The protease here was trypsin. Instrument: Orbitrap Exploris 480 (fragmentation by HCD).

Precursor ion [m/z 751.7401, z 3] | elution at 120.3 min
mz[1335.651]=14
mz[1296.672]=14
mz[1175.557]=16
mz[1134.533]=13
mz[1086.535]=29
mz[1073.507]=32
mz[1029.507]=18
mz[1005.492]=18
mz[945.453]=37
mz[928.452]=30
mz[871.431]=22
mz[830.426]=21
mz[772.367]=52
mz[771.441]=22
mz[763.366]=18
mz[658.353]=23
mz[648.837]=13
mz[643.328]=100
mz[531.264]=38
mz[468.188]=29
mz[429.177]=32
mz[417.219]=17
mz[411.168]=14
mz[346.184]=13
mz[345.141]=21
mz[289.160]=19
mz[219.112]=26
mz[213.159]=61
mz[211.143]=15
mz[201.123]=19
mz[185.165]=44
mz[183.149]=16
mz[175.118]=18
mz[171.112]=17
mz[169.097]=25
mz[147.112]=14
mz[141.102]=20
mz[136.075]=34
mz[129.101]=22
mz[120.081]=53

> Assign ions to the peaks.
175.12  y1
289.16  y2
643.33  y5
772.37  y6
871.43  y7
928.45  y8
1029.51  y9
1086.54  y10
1296.67  y12
648.84  y12 2+
213.16  b2
658.35  b7
771.44  b8
185.17  a2
141.10  int(PA-CO)
169.10  int(PA)
171.11  int(GL)
183.15  int(PL-CO)
201.12  int(VT)
211.14  int(PL)

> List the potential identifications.
#1 IVVTGMGLVSPLGTGVEPAWNR (confident, 99%)

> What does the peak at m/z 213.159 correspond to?
At m/z 213.159: b2, corresponding to the first 2 residues (IV), charge 1+.